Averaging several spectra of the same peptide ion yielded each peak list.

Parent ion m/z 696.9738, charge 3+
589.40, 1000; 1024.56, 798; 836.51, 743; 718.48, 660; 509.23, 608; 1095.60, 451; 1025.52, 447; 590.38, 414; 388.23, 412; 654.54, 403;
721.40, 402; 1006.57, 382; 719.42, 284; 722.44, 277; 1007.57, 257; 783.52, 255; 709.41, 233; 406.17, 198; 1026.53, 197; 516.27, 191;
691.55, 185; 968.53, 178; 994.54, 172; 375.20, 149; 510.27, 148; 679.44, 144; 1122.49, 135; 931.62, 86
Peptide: RM[Oxidation]TAIEEM[Oxidation]AGMDVLC[Carbamidomethyl]SDK
Match probability: 90%
Chemical formula: C82H141N23O32S4; Bond coverage: 8 of 17; Order not fixed by the main ion series: R1-I5, E7-M8, V13-L14, C15-K18
Identified fragments: 388.23 b3-17, 509.23 y4, 510.27 y4+i, 589.40 b5, 590.38 b5+i, 718.48 b6, 719.42 b6+i, 721.40 y6, 836.51 y7, 994.54 b8, 1024.56 y9, 1025.52 y9+i, 1095.60 y10, 1122.49 b10

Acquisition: The specimen is from Zea mays. The experiment used HCD for fragmentation. Fragment masses are of low resolution, good to about 0.5 m/z.